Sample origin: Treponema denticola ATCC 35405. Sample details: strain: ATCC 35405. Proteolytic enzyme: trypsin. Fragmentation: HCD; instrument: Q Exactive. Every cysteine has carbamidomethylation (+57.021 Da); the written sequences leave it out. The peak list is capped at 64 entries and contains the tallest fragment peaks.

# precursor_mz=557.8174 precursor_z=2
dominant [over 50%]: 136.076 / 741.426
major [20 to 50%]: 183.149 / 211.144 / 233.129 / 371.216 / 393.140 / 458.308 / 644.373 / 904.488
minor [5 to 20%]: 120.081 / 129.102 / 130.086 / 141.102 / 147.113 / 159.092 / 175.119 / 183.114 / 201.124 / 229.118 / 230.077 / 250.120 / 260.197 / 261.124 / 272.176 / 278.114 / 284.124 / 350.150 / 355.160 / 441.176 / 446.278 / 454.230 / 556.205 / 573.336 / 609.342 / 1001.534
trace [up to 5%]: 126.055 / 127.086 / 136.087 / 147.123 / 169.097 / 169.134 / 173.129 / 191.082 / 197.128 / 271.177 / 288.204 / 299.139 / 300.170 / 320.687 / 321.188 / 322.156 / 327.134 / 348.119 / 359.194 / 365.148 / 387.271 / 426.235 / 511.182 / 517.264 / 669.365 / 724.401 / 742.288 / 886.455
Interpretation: LPYPADAVIR
Reliability: 99%
PTMs: none; Formula: C52H83N13O14; Calculated monoisotopic mass: 1113.6182 Da; Error: +1.8 ppm; Bond coverage: 9 of 9; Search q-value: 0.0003; Organism: Treponema denticola; Order not shown by the fragments: none
Fragment ions: y7 (741.426), imm(Y) (136.076), PY-CO internal (233.129), y4 (458.308), y7^2+ (371.216), y8 (904.488), a2 (183.149), b2 (211.144), y6 (644.373), y1 (175.119), y5 (573.336), PY internal (261.124), PADAV internal (454.230), PADA internal (355.160), y9 (1001.534), PAD internal (284.124), PA-CO internal (141.102), PA internal (169.097), y2-NH3 (271.177), y2 (288.204), y7-NH3 (724.401), y3 (387.271)